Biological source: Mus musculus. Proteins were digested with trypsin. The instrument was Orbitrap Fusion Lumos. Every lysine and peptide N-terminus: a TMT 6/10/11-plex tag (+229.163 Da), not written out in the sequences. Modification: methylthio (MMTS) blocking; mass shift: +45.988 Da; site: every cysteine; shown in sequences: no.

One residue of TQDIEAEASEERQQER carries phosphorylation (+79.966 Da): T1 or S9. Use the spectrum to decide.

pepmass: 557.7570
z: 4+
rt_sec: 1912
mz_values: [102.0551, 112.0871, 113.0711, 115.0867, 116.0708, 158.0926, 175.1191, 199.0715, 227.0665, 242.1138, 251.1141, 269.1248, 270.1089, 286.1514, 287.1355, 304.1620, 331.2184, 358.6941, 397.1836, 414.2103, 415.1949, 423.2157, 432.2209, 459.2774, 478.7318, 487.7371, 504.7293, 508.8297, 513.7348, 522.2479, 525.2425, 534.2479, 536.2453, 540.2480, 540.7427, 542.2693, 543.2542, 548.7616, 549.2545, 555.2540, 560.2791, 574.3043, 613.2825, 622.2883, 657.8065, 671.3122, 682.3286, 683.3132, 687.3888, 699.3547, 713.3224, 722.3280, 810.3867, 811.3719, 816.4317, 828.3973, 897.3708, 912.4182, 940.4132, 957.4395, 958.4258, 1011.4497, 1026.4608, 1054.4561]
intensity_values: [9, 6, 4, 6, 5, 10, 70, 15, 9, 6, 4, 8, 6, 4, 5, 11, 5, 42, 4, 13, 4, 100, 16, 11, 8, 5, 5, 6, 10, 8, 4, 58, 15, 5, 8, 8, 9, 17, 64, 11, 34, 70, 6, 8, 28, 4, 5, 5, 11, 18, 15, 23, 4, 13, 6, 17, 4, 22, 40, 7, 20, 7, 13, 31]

It sits on S9: TQDIEAEAS[Phospho]EERQQER. Putting the modification on S9 matches b2 at 459.2774, b3 at 574.3043 and b4 at 687.3888; putting it on T1 does not.

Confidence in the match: 0.99
What each peak is: 102.0551 [E immonium] | 112.0871 [R-NH3 immonium] | 158.0926 [y1-NH3] | 175.1191 [y1] | 286.1514 [y2-H2O] | 287.1355 [y2-NH3] | 304.1620 [y2] | 331.2184 [b1] | 358.6941 [y5++] | 414.2103 [y3-H2O] | 415.1949 [y3-NH3] | 423.2157 [y6++] | 432.2209 [y3] | 459.2774 [b2] | 478.7318 [y7-H2O++] | 487.7371 [y7++] | 522.2479 [y8-H3PO4++] | 542.2693 [y4-H2O] | 543.2542 [y4-NH3] | 560.2791 [y4] | 574.3043 [b3] | 622.2883 [y10-H3PO4++] | 657.8065 [y11-H3PO4++] | 687.3888 [b4] | 699.3547 [y5-NH3] | 722.3280 [y12-H3PO4++] | 816.4317 [b5] | 828.3973 [y6-NH3] | 957.4395 [y7-NH3]